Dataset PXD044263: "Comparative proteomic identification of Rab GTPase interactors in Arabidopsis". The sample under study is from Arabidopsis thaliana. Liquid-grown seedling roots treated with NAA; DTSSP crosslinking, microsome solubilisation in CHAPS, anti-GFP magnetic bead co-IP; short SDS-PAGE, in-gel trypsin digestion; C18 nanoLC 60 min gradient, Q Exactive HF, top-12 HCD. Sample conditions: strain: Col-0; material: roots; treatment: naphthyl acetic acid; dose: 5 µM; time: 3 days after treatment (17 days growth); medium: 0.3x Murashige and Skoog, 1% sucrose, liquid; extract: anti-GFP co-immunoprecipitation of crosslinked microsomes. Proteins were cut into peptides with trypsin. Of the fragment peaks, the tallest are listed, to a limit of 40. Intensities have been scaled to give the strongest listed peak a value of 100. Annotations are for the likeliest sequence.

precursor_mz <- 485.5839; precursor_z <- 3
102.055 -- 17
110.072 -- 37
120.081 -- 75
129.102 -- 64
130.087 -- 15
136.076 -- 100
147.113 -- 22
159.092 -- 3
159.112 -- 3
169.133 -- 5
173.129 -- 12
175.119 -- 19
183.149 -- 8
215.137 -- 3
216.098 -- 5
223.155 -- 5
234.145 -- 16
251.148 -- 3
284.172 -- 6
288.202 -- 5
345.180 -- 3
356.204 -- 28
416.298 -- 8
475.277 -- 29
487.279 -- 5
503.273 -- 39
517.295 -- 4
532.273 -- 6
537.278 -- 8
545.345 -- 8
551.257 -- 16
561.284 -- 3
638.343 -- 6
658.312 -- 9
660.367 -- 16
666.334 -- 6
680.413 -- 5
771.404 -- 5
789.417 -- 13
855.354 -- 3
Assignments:
* 136.076 = immonium Y
* 120.081 = immonium F
* 129.102 = y1-H2O
* 503.273 = b4
* 475.277 = a4
* 356.204 = b3
* 147.113 = y1
* 102.055 = immonium E
* 660.367 = y5
* 130.087 = y1-NH3
* 789.417 = y6
* 416.298 = y3
* 545.345 = y4
* 638.343 = a5
* 666.334 = b5
* 771.404 = y6-H2O
Putative IDs:
- RAQFYEDEIRK	99%
Mass error: -1.0 ppm
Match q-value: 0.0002
Observed mass: 1453.730 Da
Order taken from the database: R1-Q3, I9-R10